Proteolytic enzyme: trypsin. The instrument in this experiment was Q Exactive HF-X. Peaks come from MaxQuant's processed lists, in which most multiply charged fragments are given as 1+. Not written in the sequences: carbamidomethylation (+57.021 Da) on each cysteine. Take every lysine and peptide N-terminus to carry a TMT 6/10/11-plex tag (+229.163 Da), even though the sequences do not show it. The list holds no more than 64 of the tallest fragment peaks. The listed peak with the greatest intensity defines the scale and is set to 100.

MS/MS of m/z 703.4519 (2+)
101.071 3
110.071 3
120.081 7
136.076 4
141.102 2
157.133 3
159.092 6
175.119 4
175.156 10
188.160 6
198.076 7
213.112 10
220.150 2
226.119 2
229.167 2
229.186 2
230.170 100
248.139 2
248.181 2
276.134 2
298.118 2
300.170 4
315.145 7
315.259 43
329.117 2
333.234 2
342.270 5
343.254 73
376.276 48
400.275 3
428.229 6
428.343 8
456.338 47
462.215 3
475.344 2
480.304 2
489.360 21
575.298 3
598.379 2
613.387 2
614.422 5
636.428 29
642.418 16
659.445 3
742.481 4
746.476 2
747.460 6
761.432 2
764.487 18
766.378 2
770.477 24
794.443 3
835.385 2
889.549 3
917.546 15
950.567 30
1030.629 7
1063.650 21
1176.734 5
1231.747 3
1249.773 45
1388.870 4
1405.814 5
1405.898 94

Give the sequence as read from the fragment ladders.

The neutral mass of the precursor (m/z 703.4519, 2+) is 1404.889 Da.

From a start of water plus a proton (19.018), the y ions read from the C-terminal end:
y1 376.276: +357.258 = K(+229.16)
y2 489.360: +113.084 = L/I
y3 636.428: +147.068 = F
y4 764.487: +128.059 = Q
y5 950.567: +186.080 = W
y6 1063.650: +113.083 = L/I
Spacing between the final y ion and MH+: 342.25 = L/I with the terminal +229.16

b ladder as read from the N-terminus, with a proton (1.007) as the base:
b1 343.254: +342.247 = L/I with the terminal +229.16
b2 456.338: +113.084 = L/I
b3 642.418: +186.080 = W
b4 770.477: +128.059 = Q
b5 917.546: +147.069 = F
b6 1030.629: +113.083 = L/I
MH+ - H2O - last b ion: 357.26 = K(+229.16)

Match = IIWQFIK, mass (calc.) = 1404.890 Da. These steps cannot tell L from I.

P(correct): 0.99
Ion assignments: 376.276 -> y1, 489.360 -> y2, 636.428 -> y3, 764.487 -> y4, 950.567 -> y5, 1063.650 -> y6, 343.254 -> b1, 456.338 -> b2, 642.418 -> b3, 770.477 -> b4, 917.546 -> b5, 1030.629 -> b6, 746.476 -> y4-H2O, 747.460 -> y4-NH3, 315.259 -> a1, 428.343 -> a2, 614.422 -> a3, 742.481 -> a4, 889.549 -> a5, 1405.898 -> parent, 248.139 -> QF-CO internal, 276.134 -> QF internal, 300.170 -> IW internal, 315.145 -> WQ internal, 428.229 -> IWQ internal, 462.215 -> WQF internal, 575.298 -> IWQF internal, 101.071 -> imm Q, 120.081 -> imm F, 159.092 -> imm W, 230.170 -> tag ion